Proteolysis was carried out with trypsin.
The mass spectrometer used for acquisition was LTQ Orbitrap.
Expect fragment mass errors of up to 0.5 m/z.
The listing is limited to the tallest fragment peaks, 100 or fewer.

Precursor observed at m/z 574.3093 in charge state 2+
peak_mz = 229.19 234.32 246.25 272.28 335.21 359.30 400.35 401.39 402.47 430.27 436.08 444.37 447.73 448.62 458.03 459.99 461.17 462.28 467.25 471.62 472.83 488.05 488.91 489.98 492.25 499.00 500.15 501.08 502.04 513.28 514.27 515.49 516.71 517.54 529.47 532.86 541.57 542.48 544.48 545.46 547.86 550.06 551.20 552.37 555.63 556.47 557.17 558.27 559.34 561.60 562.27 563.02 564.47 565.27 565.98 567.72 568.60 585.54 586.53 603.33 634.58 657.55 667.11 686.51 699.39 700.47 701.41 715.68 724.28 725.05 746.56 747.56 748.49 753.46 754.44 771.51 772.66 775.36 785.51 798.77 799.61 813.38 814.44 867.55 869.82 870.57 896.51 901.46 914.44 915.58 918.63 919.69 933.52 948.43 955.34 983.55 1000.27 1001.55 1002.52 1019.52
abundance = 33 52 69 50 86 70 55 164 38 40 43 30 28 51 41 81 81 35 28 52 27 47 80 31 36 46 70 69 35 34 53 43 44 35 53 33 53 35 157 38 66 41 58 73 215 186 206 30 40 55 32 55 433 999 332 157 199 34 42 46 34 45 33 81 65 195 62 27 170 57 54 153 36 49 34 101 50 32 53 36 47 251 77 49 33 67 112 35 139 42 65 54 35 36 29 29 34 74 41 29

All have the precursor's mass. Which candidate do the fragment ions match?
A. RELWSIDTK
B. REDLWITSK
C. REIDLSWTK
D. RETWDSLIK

REDLWITSK, candidate B. Matched b and y fragment ions: 5 for A, 13 for B, 4 for C and 5 for D.

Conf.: 98%
Peak labels:
234.32	y2
335.21	y3
747.56	y6
401.39	b3
514.27	b4
700.47	b5
813.38	b6
914.44	b7
1001.55	b8
430.27	y4-18
896.51	b7-18
983.55	b8-18
565.27	precursor-18^2
402.47	b3 13C
701.41	b5 13C
748.49	y6 13C
814.44	b6 13C
915.58	b7 13C
1002.52	b8 13C